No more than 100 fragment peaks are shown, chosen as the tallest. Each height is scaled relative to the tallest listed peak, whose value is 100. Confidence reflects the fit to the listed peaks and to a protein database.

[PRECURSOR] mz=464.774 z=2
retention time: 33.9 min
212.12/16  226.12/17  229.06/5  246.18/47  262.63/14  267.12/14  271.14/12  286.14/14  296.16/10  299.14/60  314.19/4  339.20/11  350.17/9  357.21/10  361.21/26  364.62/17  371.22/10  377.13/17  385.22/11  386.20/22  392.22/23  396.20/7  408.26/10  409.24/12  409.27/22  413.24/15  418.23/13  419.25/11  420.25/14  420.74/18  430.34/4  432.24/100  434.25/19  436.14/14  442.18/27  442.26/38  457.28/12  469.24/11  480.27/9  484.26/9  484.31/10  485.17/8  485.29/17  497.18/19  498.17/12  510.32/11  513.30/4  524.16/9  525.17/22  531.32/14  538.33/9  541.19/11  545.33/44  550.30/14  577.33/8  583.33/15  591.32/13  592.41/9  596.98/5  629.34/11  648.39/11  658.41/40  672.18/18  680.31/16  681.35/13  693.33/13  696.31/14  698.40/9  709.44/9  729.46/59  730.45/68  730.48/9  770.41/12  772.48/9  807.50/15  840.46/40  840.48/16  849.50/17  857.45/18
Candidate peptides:
  AQALLADVK: 99%
PTMs: none | Elemental formula: C41H73N11O13 | Theoretical neutral mass: 927.5389 Da | Backbone bonds with an ion: 6 of 8 | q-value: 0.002 | Protein's organism: Caulobacter vibrioides | Specificity: one end was not made by the enzyme | Order not fixed by the main ion series: A1-Q2, V8-K9
Annotation: 246.18 [y2], 361.21 [y3], 432.24 [y4], 545.33 [y5], 658.41 [y6], 729.46 [y7], 271.14 [b3], 840.48 [y8-NH3], 420.25 [y8-H2O^2+], 420.74 [y8-NH3^2+], 286.14 [internal ADV], 413.24 [internal LLAD]

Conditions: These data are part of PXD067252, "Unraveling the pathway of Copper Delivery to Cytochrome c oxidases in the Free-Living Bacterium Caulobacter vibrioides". Organism: Caulobacter vibrioides NA1000. Recorded for this sample: strain: NA1000; material: whole cells. Proteins were subjected to digestion with trypsin. Instrument | timsTOF Pro.